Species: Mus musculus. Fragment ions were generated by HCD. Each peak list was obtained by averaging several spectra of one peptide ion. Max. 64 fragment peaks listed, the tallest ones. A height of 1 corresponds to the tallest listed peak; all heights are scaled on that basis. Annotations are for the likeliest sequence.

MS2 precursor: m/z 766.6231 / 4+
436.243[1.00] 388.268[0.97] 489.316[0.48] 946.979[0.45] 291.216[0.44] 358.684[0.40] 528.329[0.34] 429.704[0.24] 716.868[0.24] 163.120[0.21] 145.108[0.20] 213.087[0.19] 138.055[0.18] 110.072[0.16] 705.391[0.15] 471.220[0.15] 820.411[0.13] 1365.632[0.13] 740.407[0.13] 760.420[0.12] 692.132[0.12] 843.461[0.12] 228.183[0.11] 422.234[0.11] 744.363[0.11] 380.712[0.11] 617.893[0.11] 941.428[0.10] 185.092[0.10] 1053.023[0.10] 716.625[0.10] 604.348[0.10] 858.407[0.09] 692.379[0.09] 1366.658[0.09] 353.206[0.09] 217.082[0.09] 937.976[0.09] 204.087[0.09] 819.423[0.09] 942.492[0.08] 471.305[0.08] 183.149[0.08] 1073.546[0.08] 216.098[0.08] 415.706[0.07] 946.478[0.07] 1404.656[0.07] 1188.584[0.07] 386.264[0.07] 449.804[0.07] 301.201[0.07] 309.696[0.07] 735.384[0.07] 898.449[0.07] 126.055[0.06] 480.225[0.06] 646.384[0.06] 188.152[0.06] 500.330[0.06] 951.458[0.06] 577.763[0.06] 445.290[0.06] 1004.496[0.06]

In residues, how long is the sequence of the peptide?
It has 24 residues.

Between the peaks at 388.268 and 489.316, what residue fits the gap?
Between the peaks lies a gap of 101.048, matching threonine (T), for which the residue mass is 101.048.

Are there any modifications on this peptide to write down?
Yes. Mods: an iTRAQ 4-plex tag on the N-terminus, phosphorylation on T3, an iTRAQ 4-plex tag on K13 and an iTRAQ 4-plex tag on K24.

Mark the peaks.
110.072 -> imm(H) | 145.108 -> intact tag | 185.092 -> int PS | 188.152 -> a1 | 213.087 -> int PD | 216.098 -> int NT | 217.082 -> int DT | 291.216 -> y1 | 353.206 -> b2 | 380.712 -> b6-H3PO4^2 | 388.268 -> y2 | 429.704 -> b6^2 | 436.243 -> b3-H3PO4 | 471.220 -> b7-H2O^2 | 471.305 -> y3-H2O | 480.225 -> b7^2 | 489.316 -> y3 | 528.329 -> int PSAK[+144.1021] | 604.348 -> y4 | 646.384 -> b5-H3PO4 | 705.391 -> y5 | 740.407 -> int PDPSAK[+144.1021] | 744.363 -> b5 | 760.420 -> b6-H3PO4 | 819.423 -> y12^2 | 820.411 -> y6 | 858.407 -> b6 | 898.449 -> b14^2 | 937.976 -> y15-H2O^2 | 941.428 -> b7-H2O | 946.979 -> y15^2 | 951.458 -> y7 | 1004.496 -> y16^2 | 1053.023 -> y17^2 | 1073.546 -> b9-H3PO4 | 1365.632 -> y11 | 1366.658 -> y11+i

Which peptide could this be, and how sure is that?
[+144.1021]-AHT[+79.9663]PLNTPDPSAK[+144.1021]PSTEMDTDTPK[+144.1021] (confidence 0.99)

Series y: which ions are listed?
y1, y2, y3, y4, y5, y6, y7, y11, y12, y15, y16 and y17.

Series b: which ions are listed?
b2, b5, b6, b7 and b14.

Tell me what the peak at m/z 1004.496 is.
m/z 1004.496: y16^2, the last 16 residues (DPSAKPSTEMDTDTPK), charge 2+.

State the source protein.
Histone-lysine N-methyltransferase SETD2 (Setd2, E9Q5F9), residues 1825 to 1848.